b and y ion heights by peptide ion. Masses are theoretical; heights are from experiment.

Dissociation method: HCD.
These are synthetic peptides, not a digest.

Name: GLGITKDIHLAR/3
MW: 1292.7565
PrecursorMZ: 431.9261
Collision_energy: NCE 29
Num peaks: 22
171.113 195 b2
175.119 62 y1
228.134 94 b3
246.156 53 y2
248.653 181 y4^2
305.195 262 y5^2
341.218 13 b4
359.240 189 y3
362.709 25 y6^2
426.756 122 y7^2
442.266 12 b5
468.269 43 b9^2
477.280 504 y8^2
496.299 136 y4
533.822 83 y9^2
562.333 999 y10^2
609.383 70 y5
685.388 121 b7
724.410 190 y6
798.472 13 b8
852.505 43 y7
953.553 55 y8

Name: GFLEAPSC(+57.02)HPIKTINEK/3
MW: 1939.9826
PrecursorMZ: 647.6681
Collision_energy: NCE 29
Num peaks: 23
147.113 78 y1
205.097 264 b2
276.155 21 y2
318.181 132 b3
390.198 81 y3
447.224 55 b4
471.785 17 y8^2
503.282 19 y4
518.261 33 b5
540.314 17 y9^2
615.314 18 b6
620.329 56 y10^2
663.845 62 y11^2
669.337 22 b12^2
712.372 999 y12^2
732.425 46 y6
747.890 653 y13^2
776.403 16 b14^2
812.412 420 y14^2
868.954 200 y15^2
942.562 176 y8
1079.621 41 y9
1423.736 14 y12

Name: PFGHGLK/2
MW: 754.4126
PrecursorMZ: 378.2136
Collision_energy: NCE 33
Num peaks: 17
147.113 355 y1
220.108 100 b4^2
227.642 9 y4^2
245.128 94 b2
248.619 76 b5^2
256.153 11 y5^2
260.197 64 y2
302.150 49 b3
305.161 10 b6^2
317.218 386 y3
329.687 37 y6^2
439.209 40 b4
454.277 250 y4
496.230 254 b5
511.299 581 y5
609.314 51 b6
658.367 999 y6

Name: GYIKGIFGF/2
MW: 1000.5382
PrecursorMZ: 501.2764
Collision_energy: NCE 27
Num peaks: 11
166.086 999 y1
221.092 168 b2
223.108 535 y2
334.176 64 b3
370.176 152 y3
519.293 70 b5
632.377 234 b6
668.377 278 y6
779.445 292 b7
781.461 458 y7
836.466 330 b8